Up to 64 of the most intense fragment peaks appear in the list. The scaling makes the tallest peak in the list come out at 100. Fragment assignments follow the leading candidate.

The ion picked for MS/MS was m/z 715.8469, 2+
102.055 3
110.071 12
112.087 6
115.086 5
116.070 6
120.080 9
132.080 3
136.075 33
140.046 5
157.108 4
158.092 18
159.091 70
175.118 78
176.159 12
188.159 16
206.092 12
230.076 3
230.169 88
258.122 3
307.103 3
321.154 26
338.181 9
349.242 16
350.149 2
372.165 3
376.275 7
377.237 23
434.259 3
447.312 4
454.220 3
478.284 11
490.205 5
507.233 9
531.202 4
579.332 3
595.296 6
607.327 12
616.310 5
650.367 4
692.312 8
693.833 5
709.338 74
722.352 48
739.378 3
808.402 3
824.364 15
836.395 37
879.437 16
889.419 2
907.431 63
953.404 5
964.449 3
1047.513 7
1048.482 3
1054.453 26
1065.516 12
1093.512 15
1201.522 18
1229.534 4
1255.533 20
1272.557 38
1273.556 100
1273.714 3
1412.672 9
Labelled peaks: 175.118 = y1, 338.181 = y2, 595.296 = y4, 709.338 = y5, 824.364 = y6, 953.404 = y7, 1054.453 = y8, 377.237 = b1, 478.284 = b2, 607.327 = b3, 722.352 = b4, 836.395 = b5, 907.431 = b6, 1093.512 = b7, 157.108 = y1-H2O, 158.092 = y1-NH3, 321.154 = y2-NH3, 507.233 = y3-NH3, 692.312 = y5-NH3, 889.419 = b6-H2O, 349.242 = a1, 579.332 = a3, 808.402 = a5, 879.437 = a6, 1065.516 = a7, 230.076 = internal DN, 258.122 = internal AW, 350.149 = internal WY, 372.165 = internal NAW, 102.055 = immonium E, 112.087 = immonium R-NH3, 120.080 = immonium F, 136.075 = immonium Y, 159.091 = immonium W, 230.169 = whole tag
Sequences that fit:
* [+229.1629]-FTEDNAWYR: 0.99
Monoisotopic mass: 1429.6829 Da
Source protein: Tudor domain-containing protein (NEMVEDRAFT_v1g245679, A7SJJ0)
Protein positions: 1927-1935
Residues the ladder does not order: none

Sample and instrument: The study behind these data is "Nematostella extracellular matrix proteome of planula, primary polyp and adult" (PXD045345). The specimen is from Nematostella vectensis. Sample details: material: decellularized mesoglea (extracellular matrix). Protease: trypsin. MS instrument: Q Exactive.